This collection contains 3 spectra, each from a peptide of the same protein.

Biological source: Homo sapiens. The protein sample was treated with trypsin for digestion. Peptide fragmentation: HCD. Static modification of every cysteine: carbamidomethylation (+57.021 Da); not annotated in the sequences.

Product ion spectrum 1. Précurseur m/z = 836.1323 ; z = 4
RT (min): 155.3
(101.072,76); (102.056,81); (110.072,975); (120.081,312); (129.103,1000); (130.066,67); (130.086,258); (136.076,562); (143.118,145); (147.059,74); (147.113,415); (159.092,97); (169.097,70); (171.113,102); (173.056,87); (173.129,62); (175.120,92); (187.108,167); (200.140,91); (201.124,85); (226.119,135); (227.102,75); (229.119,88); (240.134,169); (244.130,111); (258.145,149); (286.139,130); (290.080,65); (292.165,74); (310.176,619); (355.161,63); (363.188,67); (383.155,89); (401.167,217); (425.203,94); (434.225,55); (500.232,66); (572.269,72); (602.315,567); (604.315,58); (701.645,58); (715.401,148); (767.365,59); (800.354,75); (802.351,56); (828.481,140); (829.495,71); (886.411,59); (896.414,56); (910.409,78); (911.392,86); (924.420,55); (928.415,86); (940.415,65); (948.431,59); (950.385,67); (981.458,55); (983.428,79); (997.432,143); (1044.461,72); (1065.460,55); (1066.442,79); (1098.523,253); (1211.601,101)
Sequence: N(deam)GIDVDKWDYFARDCHHLGIQNNFDYK
Match confidence: secure
Runners-up: none close
Assignments: [(129.10, "y1-H2O"), (110.07, "immonium H"), (310.18, "y2"), (136.08, "immonium Y"), (147.11, "y1"), (120.08, "immonium F"), (130.09, "y1-NH3"), (1098.52, "y9"), (401.17, "b4"), (258.15, "a3"), (143.12, "int GI-CO"), (997.43, "b16++"), (286.14, "b3"), (244.13, "int DK"), (171.11, "int GI"), (1211.60, "y10"), (159.09, "immonium W"), (425.20, "y3"), (383.16, "b4-H2O"), (229.12, "int ID"), (173.06, "b2"), (911.39, "y7-NH3"), (928.42, "y7"), (201.12, "int ID-CO"), (910.41, "y7-H2O"), (101.07, "immonium Q"), (800.35, "y6"), (292.17, "y2-H2O"), (572.27, "y4"), (1044.46, "b9"), (500.23, "b5")]

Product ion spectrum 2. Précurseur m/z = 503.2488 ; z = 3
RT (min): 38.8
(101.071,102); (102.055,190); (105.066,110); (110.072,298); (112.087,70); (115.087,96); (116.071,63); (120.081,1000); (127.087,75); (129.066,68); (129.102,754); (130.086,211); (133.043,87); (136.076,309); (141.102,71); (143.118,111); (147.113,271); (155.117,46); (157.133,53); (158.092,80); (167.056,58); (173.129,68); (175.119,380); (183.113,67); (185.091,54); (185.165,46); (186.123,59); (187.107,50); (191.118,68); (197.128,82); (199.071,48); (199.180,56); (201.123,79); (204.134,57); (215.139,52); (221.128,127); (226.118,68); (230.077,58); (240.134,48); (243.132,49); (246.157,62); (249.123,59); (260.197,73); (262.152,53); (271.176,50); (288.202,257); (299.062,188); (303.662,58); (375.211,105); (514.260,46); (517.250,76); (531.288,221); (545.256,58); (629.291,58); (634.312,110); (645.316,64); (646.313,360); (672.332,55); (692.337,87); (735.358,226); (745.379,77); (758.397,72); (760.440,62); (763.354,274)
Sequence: FARVCEVDNELR
Match confidence: secure
Runners-up: none close
Assignments: [(120.08, "immonium F"), (175.12, "y1"), (646.31, "y5"), (763.35, "b6"), (288.20, "y2"), (735.36, "a6"), (531.29, "y4"), (102.06, "immonium E"), (634.31, "b5"), (375.21, "b3"), (133.04, "immonium C(cam)"), (158.09, "y1-NH3"), (745.38, "y6"), (112.09, "immonium R-NH3"), (191.12, "a2"), (645.32, "y10++"), (629.29, "y5-NH3"), (271.18, "y2-NH3"), (514.26, "y4-NH3")]

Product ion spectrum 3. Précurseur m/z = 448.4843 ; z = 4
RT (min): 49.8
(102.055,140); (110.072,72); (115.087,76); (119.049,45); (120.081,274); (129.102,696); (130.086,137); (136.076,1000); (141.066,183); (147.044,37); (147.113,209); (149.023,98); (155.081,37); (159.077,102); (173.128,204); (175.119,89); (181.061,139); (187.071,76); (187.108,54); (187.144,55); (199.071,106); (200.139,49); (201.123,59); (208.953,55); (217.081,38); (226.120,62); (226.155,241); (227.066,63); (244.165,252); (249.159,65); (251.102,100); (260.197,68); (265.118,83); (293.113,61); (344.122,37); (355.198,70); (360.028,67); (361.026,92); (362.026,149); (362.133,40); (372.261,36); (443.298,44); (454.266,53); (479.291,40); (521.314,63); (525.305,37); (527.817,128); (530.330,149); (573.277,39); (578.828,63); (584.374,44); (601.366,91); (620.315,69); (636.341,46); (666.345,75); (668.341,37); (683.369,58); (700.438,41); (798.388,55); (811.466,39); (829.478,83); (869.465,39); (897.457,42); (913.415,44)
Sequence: EDYESLPKEVASAKPK
Match confidence: secure
Runners-up: none close
Assignments: [(136.08, "immonium Y"), (129.10, "y1-H2O"), (244.17, "y2"), (226.16, "y2-H2O"), (147.11, "y1"), (530.33, "y5"), (102.06, "a1"), (130.09, "y1-NH3"), (527.82, "y10++"), (601.37, "y6"), (829.48, "y8"), (355.20, "int PKE"), (227.07, "b2-H2O"), (454.27, "int PKEV"), (443.30, "y4"), (700.44, "y7"), (479.29, "y9++"), (811.47, "y8-H2O"), (217.08, "a2"), (525.31, "int PKEVA"), (372.26, "y3")]

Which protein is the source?
Deoxynucleoside triphosphate triphosphohydrolase SAMHD1 (SAMHD1, Q9Y3Z3).

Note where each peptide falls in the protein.
NGIDVDKWDYFARDCHHLGIQNNFDYK (306-332), FARVCEVDNELR (337-348), EDYESLPKEVASAKPK (471-486).

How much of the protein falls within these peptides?
The protein has 626 residues and they cover 55 of them (9%).